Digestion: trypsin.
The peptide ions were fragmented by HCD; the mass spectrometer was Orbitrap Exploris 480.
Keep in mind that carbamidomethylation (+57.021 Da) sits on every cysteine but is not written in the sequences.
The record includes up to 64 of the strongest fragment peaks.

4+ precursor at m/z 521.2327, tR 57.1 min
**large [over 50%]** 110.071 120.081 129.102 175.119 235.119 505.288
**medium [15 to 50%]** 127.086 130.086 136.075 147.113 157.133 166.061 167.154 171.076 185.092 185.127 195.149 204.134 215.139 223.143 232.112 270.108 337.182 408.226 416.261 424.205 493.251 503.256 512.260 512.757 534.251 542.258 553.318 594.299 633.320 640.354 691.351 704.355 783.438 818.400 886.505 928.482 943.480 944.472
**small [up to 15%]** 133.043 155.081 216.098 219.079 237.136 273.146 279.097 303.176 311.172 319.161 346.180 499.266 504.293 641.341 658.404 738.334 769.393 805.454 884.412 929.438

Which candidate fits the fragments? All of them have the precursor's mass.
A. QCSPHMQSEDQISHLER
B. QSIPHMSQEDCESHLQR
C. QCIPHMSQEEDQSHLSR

Option B. b and y ions that find a matching peak: 3 for A, 7 for B and 1 for C.

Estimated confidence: 99%
Matched peaks: immonium H at 110.071, immonium C(cam) at 133.043, y1 at 175.119, b2 at 216.098, b5-H2O 2+ at 273.146, y2 at 303.176, b3-H2O at 311.172, b4-H2O at 408.226, y3 at 416.261, y4 at 553.318, y5 at 640.354, y6 at 769.393